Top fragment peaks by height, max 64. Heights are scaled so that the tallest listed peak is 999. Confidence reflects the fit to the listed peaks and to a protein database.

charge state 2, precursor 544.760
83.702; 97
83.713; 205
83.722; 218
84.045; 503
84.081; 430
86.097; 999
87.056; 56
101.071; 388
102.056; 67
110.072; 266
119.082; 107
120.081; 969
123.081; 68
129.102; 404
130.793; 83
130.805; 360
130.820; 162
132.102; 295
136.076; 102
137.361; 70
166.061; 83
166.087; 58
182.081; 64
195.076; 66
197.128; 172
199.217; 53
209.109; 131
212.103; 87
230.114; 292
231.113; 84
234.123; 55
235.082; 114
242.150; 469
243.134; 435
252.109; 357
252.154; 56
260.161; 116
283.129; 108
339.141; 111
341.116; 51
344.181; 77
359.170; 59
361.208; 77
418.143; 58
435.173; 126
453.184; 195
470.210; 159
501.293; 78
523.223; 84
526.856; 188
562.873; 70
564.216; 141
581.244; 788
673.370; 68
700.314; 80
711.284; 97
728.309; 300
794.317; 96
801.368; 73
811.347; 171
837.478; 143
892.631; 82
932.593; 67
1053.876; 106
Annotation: 132.102 y1 +L, 260.161 y2 +Q, 361.208 y3 +T, 252.109 b2 +NH, 339.141 b3 +S, 453.184 b4 +N, 581.244 b5 +Q, 728.309 b6 +F, 242.150 y2-H2O, 243.134 y2-NH3, 344.181 y3-NH3, 235.082 b2-NH3, 435.173 b4-H2O, 564.216 b5-NH3, 711.284 b6-NH3, 811.347 b7-H2O, 470.210 b8-H2O^2, 87.056 a1, 700.314 a6, 212.103 int TQ-H2O, 230.114 int TQ, 84.045 immonium Q-NH3, 86.097 immonium L/I, 101.071 immonium Q, 110.072 immonium H, 120.081 immonium F
Ranking:
1. NHSNQFTQL	99%
Modified residues: none | Elemental formula: C46H69N15O16 | Calculated mass: 1087.5047 Da | Share of listed intensity explained: 63% | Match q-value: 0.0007 | From protein: Coiled-coil and C2 domain-containing protein 1A (CC2D1A, Q6P1N0) | Position in protein: 592-600 | Organism: Homo sapiens | Measured neutral mass: 1087.505 Da

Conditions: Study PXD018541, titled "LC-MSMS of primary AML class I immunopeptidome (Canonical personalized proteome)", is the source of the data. The sample comes from Homo sapiens. Sample conditions: material: leukemic blasts; clinical group: acute myeloid leukemia; extract: MHC class I peptides. The analysis was done without digesting the sample with a protease. Mass spectrometer used: Q Exactive HF.